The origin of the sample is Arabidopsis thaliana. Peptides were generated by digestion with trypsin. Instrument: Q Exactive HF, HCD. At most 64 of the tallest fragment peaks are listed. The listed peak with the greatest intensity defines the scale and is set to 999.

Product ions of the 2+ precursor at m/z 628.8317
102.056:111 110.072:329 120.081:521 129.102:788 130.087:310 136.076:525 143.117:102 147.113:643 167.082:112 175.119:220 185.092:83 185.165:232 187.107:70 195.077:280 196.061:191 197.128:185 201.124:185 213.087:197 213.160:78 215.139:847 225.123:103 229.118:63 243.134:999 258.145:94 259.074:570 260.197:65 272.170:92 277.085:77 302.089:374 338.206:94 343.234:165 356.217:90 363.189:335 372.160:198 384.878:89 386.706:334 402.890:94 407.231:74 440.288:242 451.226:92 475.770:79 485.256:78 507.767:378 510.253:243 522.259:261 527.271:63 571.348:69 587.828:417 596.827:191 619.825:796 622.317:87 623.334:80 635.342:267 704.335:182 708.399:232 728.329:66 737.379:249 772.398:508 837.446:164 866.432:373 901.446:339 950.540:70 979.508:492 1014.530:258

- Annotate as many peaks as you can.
  y1 = 147.11; y2 = 260.20; y3 = 407.23; y4 = 522.26; y5 = 635.34; y6 = 772.40; y6++ = 386.71; y7 = 901.45; y7++ = 451.23; y8 = 1014.53; y8++ = 507.77; b2 = 243.13; b3 = 356.22; b4 = 485.26; b5 = 622.32; y1-H2O = 129.10; y1-NH3 = 130.09; y3-CH4SO = 343.23; y5-CH4SO = 571.35; y6-CH4SO = 708.40; y7-CH4SO = 837.45; y8-CH4SO++ = 475.77; b2-H2O = 225.12; b3-H2O = 338.21; a1 = 102.06; a2 = 215.14; prec-H2O++ = 619.83; internal ID-CO = 201.12; internal ID = 229.12; immonium H = 110.07

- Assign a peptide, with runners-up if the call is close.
  ELLEHIDM(+15.99)LK
How sure: 99%
Probable second peptide in the scan: EM(+15.99)LENLFSEK, 2+, precursor 628.30. Ions: b2 = 277.09; y3 = 363.19; y4 = 510.25; y6 = 737.38; y8 = 979.51